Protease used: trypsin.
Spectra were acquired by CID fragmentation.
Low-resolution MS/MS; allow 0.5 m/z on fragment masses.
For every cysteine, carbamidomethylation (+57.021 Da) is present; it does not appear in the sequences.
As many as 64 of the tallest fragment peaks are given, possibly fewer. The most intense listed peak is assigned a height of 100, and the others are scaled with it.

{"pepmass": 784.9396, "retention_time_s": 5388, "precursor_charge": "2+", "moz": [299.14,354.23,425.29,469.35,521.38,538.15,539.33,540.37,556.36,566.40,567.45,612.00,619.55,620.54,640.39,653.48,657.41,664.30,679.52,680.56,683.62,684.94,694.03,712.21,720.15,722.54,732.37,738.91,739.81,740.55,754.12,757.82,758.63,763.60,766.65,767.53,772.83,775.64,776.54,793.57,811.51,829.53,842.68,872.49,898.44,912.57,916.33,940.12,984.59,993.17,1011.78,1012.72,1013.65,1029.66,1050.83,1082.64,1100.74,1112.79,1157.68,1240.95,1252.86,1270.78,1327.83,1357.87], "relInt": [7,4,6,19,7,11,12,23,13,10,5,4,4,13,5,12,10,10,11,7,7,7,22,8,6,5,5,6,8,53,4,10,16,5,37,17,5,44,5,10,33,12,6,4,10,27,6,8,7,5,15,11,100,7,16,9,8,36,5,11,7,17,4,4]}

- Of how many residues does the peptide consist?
  Residues: 17.

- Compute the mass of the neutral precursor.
  The m/z less the proton mass (1.00728), all multiplied by 2, is 1567.865 Da.

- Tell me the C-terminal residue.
  K, that is, lysine.

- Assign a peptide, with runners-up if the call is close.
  {"GALSQVTTASLAGISGK[Label:13C(6)15N(2)]": "99%"}

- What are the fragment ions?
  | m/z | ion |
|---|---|
| 299.14 | y3 |
| 469.35 | y5 |
| 539.33 | b6-17 |
| 540.37 | y6 |
| 556.36 | b6 |
| 640.39 | b7-17 |
| 653.48 | y7 |
| 657.41 | b7 |
| 712.21 | y15-18(2+) |
| 722.54 | y8-18 |
| 740.55 | y8 |
| 775.64 | prec-18(2+) |
| 793.57 | y9-18 |
| 811.51 | y9 |
| 829.53 | b9 |
| 898.44 | b10-18 |
| 912.57 | y10 |
| 1013.65 | y11 |
| 1029.66 | b11 |
| 1082.64 | b12-18 |
| 1100.74 | b12 |
| 1112.79 | y12 |
| 1157.68 | b13 |
| 1240.95 | y13 |
| 1252.86 | b14-18 |
| 1270.78 | b14 |
| 1327.83 | y14 |
| 1357.87 | b15 |